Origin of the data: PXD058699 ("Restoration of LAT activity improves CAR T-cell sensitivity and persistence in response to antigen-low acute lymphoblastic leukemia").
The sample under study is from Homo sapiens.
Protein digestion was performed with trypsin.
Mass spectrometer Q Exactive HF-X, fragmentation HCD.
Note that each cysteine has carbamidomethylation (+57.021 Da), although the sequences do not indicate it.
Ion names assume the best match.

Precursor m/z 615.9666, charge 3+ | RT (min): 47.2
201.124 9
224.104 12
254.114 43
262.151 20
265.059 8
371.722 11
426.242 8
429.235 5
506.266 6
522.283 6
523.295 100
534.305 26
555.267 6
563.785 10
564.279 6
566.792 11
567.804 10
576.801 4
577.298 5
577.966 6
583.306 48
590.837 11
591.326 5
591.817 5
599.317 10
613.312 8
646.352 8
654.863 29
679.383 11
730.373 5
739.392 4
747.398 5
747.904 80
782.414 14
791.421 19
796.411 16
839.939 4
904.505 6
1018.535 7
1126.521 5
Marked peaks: y(4) (426.242), y(5) +P (523.295), y(5)²⁺ (262.151), y(7) +GV (679.383), y(10) +PNQ (1018.535), y(11)²⁺ +R[Label:13C(6)] (590.837), y(12)²⁺ +Q (654.863), y(13)²⁺ +W (747.904), y(14)²⁺ +S (791.421), y(15)²⁺ +P (839.939), b(2) +S[Phospho]P (265.059), y(5)-NH3 (506.266), y(12)-NH3²⁺ (646.352), y(13)-NH3²⁺ (739.392), y(14)-H2O²⁺ (782.414), b(3)-H3PO4 (254.114), b(6)-H3PO4 (730.373), b(10)-H3PO4²⁺ (563.785), b(11)-H3PO4²⁺ (613.312), prec-H3PO4³⁺ (583.306)
Putative peptide: S[Phospho]PSWQR[Label:13C(6)]PNQGVPSTGR[Label:13C(6)]
Conf.: probable
Precursor error: +3.1 ppm | Bonds covered: 9 of 15 | Measured neutral mass: 1844.878 Da | Stretches of unproven order: P7-Q9, G10-V11, S13-R16